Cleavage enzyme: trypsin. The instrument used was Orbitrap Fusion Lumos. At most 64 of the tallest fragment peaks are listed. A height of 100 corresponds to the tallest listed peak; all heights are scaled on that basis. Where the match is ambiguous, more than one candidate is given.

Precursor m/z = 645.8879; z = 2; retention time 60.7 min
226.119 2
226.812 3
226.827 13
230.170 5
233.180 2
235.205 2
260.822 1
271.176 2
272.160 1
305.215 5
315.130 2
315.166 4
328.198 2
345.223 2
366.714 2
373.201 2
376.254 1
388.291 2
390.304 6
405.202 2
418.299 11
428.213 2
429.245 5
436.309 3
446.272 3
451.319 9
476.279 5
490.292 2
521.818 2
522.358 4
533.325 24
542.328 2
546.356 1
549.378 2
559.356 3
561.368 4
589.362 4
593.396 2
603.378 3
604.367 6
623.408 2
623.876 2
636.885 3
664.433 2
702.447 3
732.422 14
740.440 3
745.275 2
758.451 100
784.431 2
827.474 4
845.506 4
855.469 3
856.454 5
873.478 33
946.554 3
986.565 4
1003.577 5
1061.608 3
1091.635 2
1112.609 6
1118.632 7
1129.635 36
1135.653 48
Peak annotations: y3 at 345.223, y4 at 446.272, y5 at 559.356, y7 at 758.451, y8 at 873.478, b1 at 418.299, b2 at 533.325, b3 at 604.367, b4 at 732.422, b5 at 845.506, b6 at 946.554, b7 at 1003.577, y2-NH3 at 271.176, y3-NH3 at 328.198, y4-NH3 at 429.245, y5-NH3 at 542.328, y7-H2O at 740.440, y8-H2O at 855.469, y8-NH3 at 856.454, a1 at 390.304, p-H2O^2+ at 636.885, ITG internal at 272.160, N[Deamidated]AQ internal at 315.130, N[Deamidated]AQI internal at 428.213, whole tag at 305.215
Top hit: [TMTpro]-LN[Deamidated]AQITGIR - 99%
Formula: C50[13C]7H100N14[15N]2O17 | Calculated monoisotopic mass: 1289.7628 Da | Bonds covered: 7 of 8 | Organism: Bdellovibrio bacteriovorus | Neutral mass: 1289.761 Da